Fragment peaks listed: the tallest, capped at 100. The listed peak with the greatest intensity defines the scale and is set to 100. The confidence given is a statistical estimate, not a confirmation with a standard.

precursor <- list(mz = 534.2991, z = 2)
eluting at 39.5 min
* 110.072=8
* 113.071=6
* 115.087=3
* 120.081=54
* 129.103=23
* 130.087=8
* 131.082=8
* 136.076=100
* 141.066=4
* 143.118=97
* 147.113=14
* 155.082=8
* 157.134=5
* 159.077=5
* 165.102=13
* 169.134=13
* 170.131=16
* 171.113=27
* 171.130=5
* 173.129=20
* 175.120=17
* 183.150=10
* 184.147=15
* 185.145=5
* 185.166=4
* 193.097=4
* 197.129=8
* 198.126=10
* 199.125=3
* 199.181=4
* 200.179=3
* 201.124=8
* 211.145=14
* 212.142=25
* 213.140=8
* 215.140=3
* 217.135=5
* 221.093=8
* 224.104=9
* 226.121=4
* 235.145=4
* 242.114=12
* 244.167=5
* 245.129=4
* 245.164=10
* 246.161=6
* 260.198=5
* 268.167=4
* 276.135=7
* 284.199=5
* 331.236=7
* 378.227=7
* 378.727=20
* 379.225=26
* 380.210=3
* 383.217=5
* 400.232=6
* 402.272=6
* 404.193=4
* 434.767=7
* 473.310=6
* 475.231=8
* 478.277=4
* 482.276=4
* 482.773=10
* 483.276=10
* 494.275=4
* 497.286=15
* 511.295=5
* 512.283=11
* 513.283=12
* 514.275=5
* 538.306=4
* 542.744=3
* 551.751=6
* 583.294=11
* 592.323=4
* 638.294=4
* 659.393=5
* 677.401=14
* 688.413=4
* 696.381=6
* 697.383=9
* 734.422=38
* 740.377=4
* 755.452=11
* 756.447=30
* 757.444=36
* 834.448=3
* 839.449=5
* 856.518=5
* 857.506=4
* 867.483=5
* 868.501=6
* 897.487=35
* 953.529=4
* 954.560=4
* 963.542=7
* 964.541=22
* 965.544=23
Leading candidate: AVYGGFAAALK [secure]
Chemical formula: C51H78N12O13
Neutral mass: 1066.584 Da
Peaks accounted for: y1 = 147.113 | y2 = 260.198 | y3 = 331.236 | y4 = 402.272 | y5 = 473.310 | y7 = 677.401 | y8 = 734.422 | y9 = 897.487 | b2 = 171.113 | y1-H2O = 129.103 | y1-NH3 = 130.087 | a2 = 143.118 | GFA internal = 276.135 | F immonium = 120.081 | Y immonium = 136.076
Likely interfering peptide: GTTVFQPGLLAEAHR (3+, m/z 532.96): b2 = 159.077 | y1 = 175.120 | y3 = 383.217 | y5 = 583.294 | y6 = 696.381 | y9 = 963.542

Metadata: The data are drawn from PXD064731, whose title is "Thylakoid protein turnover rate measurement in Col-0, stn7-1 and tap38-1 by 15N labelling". The biological source of the sample is Arabidopsis thaliana. Recorded for this sample: strain: Col-0; genotype: wild type; treatment: 15N metabolic labelling. Proteolysis was carried out with trypsin. The peptide ions were fragmented by HCD; the mass spectrometer was Orbitrap Exploris 240.